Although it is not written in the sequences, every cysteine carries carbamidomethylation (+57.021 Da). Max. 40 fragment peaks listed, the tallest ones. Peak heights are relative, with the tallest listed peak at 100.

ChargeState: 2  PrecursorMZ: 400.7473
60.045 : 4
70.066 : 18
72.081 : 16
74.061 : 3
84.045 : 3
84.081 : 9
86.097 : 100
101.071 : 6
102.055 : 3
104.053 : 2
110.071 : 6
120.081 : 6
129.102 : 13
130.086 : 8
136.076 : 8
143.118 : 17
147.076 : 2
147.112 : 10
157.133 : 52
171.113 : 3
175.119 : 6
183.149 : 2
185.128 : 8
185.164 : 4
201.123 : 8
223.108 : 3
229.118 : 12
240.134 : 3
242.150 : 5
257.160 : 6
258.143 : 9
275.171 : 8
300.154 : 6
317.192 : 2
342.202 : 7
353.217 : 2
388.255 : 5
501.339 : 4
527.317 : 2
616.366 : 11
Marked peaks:
147.112,y1
275.171,y2
388.255,y3
501.339,y4
616.366,y5
185.128,b2
300.154,b3
129.102,y1-H2O
130.086,y1-NH3
257.160,y2-H2O
258.143,y2-NH3
157.133,a2
201.123,internal LD-CO
229.118,internal LD
242.150,internal LQ
342.202,internal LDL
84.045,imm Q-NH3
84.081,imm K-NH3
86.097,imm L/I
101.071,imm Q
Potential peptides:
1) ALDLLQK (highly likely, 85%)
Matched intensity: 72% | Bonds covered: 5 of 6 | Observed mass: 799.480 Da | Order taken from the database: A1-L2

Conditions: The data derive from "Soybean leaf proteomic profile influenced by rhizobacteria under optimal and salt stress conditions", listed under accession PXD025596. Derived from Glycine max. Experimental condition: material: leaf; setting: growth chamber, vermiculite; time: 28 days after planting. The digesting enzyme was trypsin. The mass spectrometer was Q Exactive HF.